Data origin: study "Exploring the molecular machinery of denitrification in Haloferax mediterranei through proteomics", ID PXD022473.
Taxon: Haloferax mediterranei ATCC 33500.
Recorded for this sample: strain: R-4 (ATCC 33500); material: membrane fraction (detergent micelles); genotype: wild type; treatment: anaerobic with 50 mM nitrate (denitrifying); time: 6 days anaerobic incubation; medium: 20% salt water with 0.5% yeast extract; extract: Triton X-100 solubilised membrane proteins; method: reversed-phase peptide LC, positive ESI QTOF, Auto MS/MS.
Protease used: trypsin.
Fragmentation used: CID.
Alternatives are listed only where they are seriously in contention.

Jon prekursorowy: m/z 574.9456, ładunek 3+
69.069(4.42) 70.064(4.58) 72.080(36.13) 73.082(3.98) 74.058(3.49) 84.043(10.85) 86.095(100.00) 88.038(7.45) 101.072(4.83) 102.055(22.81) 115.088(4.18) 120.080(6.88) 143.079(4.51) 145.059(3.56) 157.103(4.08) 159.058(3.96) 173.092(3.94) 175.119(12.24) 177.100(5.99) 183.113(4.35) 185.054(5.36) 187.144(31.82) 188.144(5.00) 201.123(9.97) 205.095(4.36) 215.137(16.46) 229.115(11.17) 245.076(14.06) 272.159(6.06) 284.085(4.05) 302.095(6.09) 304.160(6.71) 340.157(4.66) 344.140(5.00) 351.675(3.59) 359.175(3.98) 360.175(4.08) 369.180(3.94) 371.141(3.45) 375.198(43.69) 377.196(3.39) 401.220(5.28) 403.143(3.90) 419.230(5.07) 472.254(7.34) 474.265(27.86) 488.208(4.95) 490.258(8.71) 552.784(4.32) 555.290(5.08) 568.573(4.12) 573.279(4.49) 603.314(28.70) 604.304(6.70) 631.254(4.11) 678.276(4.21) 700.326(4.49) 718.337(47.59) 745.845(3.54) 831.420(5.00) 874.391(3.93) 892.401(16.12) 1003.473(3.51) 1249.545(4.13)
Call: TLGFATEGDIDEVAER
Confidence: very strong
PTMs: none
Cleavages seen: 12 of 15
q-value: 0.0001
Protein match: Poly(3-hydroxyalkanoate) polymerase subunit PhaE (phaE, I3R9Z3)
Residues: 141-156
Species: Haloferax mediterranei
Order not fixed by the main ion series: T1-L2, T6-E7, G8-D9
Ion assignments:
  72.080 immonium V
  73.082 immonium V iso1
  84.043 immonium E-H2O
  86.095 immonium L/I
  88.038 immonium D
  102.055 immonium E
  120.080 immonium F
  173.092 int(AT)
  175.119 y1
  177.100 int(GF-CO)
  187.144 a2
  205.095 int(GF)
  215.137 b2
  245.076 int(DE)
  272.159 b3
  284.085 int(EGD-H2O)
  302.095 int(EGD)
  304.160 y2
  375.198 y3
  401.220 b4-H2O
  403.143 int(TEGD)
  419.230 b4
  472.254 b5-H2O
  474.265 y4
  490.258 b5
  603.314 y5
  700.326 y6-H2O
  718.337 y6
  745.845 y14-H2O^2
  831.420 y7
  874.391 b9-H2O
  892.401 b9
  1003.473 y9
  1249.545 b12